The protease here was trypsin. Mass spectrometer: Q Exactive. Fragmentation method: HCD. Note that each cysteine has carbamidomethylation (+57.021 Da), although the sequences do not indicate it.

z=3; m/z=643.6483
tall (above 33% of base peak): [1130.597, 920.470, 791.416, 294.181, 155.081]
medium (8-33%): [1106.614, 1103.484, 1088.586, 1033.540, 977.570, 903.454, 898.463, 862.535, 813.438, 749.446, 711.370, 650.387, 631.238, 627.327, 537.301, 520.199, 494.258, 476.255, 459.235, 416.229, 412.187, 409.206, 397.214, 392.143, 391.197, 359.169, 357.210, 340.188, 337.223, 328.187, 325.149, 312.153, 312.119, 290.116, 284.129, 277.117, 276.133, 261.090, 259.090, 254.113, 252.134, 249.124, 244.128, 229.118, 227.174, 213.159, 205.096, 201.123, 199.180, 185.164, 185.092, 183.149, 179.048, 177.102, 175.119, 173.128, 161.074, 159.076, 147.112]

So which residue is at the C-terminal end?
It is lysine (K).

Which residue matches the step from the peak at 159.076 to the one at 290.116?
Between the peaks lies a gap of 131.040, matching methionine (M), for which the residue mass is 131.040.

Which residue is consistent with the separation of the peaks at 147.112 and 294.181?
The peaks are 147.069 apart, matching phenylalanine (F) with residue mass 147.068.

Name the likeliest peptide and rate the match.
{"TGMEEAGFEDIVIKDFK": "almost certain, 99%"}

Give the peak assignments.
  147.112 y(1)
  159.076 b(2)
  276.133 int AGF
  290.116 b(3)
  294.181 y(2)
  328.187 int DIV
  357.210 int IKD
  391.197 y(3)-H2O
  392.143 int FED
  409.206 y(3)
  537.301 y(4)
  650.387 y(5)
  749.446 y(6)
  862.535 y(7)
  977.570 y(8)
  1088.586 y(9)-H2O
  1106.614 y(9)

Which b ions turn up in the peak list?
b2 and b3.

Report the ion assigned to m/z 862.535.
The peak at m/z 862.535 is the ion y(7), which here means the last 7 residues (IVIKDFK), charge 1+.

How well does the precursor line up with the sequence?
The calculated value is m/z 643.6485, and the resulting error is -0.3 ppm.